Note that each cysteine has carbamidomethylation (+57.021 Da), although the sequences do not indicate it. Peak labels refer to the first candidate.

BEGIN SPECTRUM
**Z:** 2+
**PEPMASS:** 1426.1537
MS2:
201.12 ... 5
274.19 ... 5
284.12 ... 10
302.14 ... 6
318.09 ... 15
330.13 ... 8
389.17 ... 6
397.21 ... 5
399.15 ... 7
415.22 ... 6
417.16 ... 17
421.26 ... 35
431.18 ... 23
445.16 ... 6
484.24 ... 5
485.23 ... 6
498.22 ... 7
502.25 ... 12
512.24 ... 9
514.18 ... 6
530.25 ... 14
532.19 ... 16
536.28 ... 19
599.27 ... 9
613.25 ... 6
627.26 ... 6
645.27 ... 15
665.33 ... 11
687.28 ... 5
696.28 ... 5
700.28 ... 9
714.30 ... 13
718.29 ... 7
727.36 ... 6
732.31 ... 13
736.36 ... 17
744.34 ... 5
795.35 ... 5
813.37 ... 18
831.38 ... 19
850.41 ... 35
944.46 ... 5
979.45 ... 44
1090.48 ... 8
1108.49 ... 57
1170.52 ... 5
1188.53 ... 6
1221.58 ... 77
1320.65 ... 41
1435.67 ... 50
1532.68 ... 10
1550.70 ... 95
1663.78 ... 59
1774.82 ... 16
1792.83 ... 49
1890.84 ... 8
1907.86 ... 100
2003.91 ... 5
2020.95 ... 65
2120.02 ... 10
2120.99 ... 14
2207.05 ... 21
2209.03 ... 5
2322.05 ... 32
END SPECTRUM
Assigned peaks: 1907.86 (y16) | 1550.70 (y13) | 1221.58 (y10) | 2020.95 (y17) | 1663.78 (y14) | 1108.49 (y9) | 1435.67 (y12) | 1792.83 (y15) | 979.45 (y8) | 1320.65 (y11) | 850.41 (y7) | 421.26 (y3) | 2322.05 (y20) | 431.18 (b4) | 2207.05 (y19) | 536.28 (y4) | 831.38 (b8) | 813.37 (b8-H2O) | 417.16 (internal SDDV) | 736.36 (y6) | 1774.82 (y15-H2O) | 318.09 (internal SDD) | 645.27 (b6) | 530.25 (b5) | 732.31 (b7) | 714.30 (b7-H2O) | 502.25 (a5) | 665.33 (y5) | 2120.02 (y18) | 284.12 (internal VDS-H2O) | 1532.68 (y13-H2O) | 512.24 (b5-H2O) | 330.13 (internal DDV) | 1090.48 (y9-H2O) | 1890.84 (y16-NH3) | 627.26 (b6-H2O) | 302.14 (internal VDS) | 415.22 (internal DSVL) | 445.16 (internal DDVD) | 1188.53 (b11) | 2003.91 (y17-NH3) | 274.19 (y2) | 201.12 (b2) | 1170.52 (b11-H2O) | 944.46 (b9)
Proposed peptides:
  LSDDVDSVLDEIDDVLEENAEDFVR, probability 99%
Intensity explained: 89%; Bonds covered: 21 of 24; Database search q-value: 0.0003; Protein match: Prokaryotic ubiquitin-like protein Pup (pup, A0ABY3ZC44); Position in protein: 40-64; Neutral mass: 2850.293 Da; Residues the ladder does not order: L1-S2, V24-R25

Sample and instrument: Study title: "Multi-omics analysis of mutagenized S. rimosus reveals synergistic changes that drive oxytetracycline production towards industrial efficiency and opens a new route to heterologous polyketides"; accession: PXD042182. The origin of the sample is Streptomyces rimosus subsp. rimosus. The sample: material: cells. Enzymatic digestion was performed using trypsin. Instrument = Q Exactive HF. Charge deconvolution was applied to those fragments whose charge was readable.